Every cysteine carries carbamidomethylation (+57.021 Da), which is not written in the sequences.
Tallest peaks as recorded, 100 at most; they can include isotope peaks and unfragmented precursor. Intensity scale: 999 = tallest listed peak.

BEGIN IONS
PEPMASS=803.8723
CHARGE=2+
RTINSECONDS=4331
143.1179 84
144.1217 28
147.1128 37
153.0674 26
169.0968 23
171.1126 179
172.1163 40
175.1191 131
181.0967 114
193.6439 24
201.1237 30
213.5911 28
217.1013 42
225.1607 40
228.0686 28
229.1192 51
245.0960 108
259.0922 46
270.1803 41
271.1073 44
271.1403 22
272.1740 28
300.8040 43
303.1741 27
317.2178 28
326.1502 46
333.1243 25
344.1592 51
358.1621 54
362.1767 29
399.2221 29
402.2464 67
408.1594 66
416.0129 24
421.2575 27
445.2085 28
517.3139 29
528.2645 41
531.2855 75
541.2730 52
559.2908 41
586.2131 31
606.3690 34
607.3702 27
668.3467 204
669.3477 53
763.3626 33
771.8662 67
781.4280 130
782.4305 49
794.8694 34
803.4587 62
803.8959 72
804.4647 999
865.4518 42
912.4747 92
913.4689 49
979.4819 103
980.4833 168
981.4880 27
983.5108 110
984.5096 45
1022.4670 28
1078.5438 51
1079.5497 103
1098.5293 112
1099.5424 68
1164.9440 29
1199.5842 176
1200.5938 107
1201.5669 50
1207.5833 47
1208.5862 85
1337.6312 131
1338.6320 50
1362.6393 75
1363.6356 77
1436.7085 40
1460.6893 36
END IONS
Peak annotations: y(1) +R = 175.1191, y(2) +Q = 303.1741, y(3) +V = 402.2464, y(4) +E = 531.2855, y(5) +H = 668.3467, y(6) +I = 781.4280, y(7) +M = 912.4747, y(8) +A = 983.5108, y(9) +D = 1098.5293, y(10) +T = 1199.5842, y(11) +Y = 1362.6393, b(2) +M[+15.9949]P = 245.0960, b(3) +Y = 408.1594, b(2)-CH4SO = 181.0967, b(3)-CH4SO = 344.1592, b(4)-CH4SO = 445.2085, a(2) = 217.1013, parent-H2O++ = 794.8694, y(5) M+1 = 669.3477, y(6) M+1 = 782.4305, y(8) M+1 = 984.5096, y(9) M+1 = 1099.5424, y(10) M+1 = 1200.5938, y(11) M+1 = 1363.6356
Top hit: M[+15.9949]PYTDAMIHEVQR (confidence 0.99)
Modifications: oxidation on M1 | Mass error: +1.3 ppm | Matched intensity: 36% | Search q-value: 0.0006 | Residues whose order the peaks leave open: M1-P2

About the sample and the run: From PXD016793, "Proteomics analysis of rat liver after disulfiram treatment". This sample is of Rattus norvegicus origin. Conditions of this sample: strain: Sprague-Dawley; material: liver; treatment: none (standard diet alone); dose: 0 mg/kg body weight; medium: standard diet; time: 12 weeks. Digestion of the proteins employed trypsin. Precursors were fragmented using HCD; instrument: Q Exactive.